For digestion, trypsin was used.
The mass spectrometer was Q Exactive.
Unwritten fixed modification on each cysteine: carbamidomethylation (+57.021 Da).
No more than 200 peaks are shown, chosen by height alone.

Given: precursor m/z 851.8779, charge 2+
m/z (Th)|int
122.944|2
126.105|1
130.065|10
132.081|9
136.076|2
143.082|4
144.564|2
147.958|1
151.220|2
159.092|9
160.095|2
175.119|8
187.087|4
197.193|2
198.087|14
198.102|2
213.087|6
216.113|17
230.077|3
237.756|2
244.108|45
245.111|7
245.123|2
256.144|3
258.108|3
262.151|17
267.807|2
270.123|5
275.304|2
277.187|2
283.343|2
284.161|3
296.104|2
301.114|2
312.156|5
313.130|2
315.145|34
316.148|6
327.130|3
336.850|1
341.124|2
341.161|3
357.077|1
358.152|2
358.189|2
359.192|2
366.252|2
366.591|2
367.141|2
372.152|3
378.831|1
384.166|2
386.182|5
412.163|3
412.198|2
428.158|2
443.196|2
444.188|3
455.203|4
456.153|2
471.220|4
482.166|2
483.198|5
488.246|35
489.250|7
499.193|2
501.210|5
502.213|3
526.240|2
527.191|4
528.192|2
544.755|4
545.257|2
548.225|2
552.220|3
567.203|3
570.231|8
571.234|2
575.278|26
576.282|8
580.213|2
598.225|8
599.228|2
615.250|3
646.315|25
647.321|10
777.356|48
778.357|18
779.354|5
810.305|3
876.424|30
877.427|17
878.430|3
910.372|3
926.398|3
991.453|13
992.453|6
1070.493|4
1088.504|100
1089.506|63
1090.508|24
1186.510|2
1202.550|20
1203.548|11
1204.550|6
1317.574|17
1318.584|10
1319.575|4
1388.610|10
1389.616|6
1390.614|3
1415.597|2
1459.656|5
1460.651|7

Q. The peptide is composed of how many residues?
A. It contains 16 residues.

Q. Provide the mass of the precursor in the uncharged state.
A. First m/z − 1.00728, then × 2: 1701.741 Da.

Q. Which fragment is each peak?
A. {"175.119": "y1 +R", "262.151": "y2 +S", "488.246": "y4 +PE", "575.278": "y5 +S", "646.315": "y6 +A", "777.356": "y7 +M", "876.424": "y8 +V", "991.453": "y9 +D", "1088.504": "y10 +P", "544.755": "y10^2+", "1202.550": "y11 +N", "1317.574": "y12 +D", "1388.610": "y13 +A", "1459.656": "y14 +A", "244.108": "b2 +GW", "315.145": "b3 +A", "386.182": "b4 +A", "501.210": "b5 +D", "615.250": "b6 +N", "926.398": "b9 +PDV", "245.123": "y2-NH3", "471.220": "y4-NH3", "1070.493": "y10-H2O", "483.198": "b5-H2O", "598.225": "b6-NH3", "810.305": "b8-NH3", "216.113": "a2", "358.189": "a4", "143.082": "int(AA)", "213.087": "int(PD)", "230.077": "int(DN)", "258.108": "int(AAD)", "301.114": "int(ADN)", "312.156": "int(PDV)", "327.130": "int(DNP)", "372.152": "int(AADN)", "443.196": "int(PDVM)", "444.188": "int(WAAD)", "159.092": "imm. W", "160.095": "imm. W isotope", "245.111": "b2 isotope", "316.148": "b3 isotope", "489.250": "y4 isotope", "502.213": "b5 isotope", "545.257": "y10^2+ isotope", "576.282": "y5 isotope", "599.228": "b6-NH3 isotope", "647.321": "y6 isotope", "778.357": "y7 isotope", "779.354": "y7 2nd isotope", "877.427": "y8 isotope", "878.430": "y8 2nd isotope", "992.453": "y9 isotope", "1089.506": "y10 isotope", "1090.508": "y10 2nd isotope", "1203.548": "y11 isotope", "1204.550": "y11 2nd isotope", "1318.584": "y12 isotope", "1389.616": "y13 isotope", "1390.614": "y13 2nd isotope", "1460.651": "y14 isotope"}

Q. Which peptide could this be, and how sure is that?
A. GWAADNPDVMASPESR [99%]

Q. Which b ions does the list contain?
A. b2, b3, b4, b5, b6 and b9.

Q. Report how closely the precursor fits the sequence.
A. The expected m/z is 851.8781, making the error -0.3 ppm.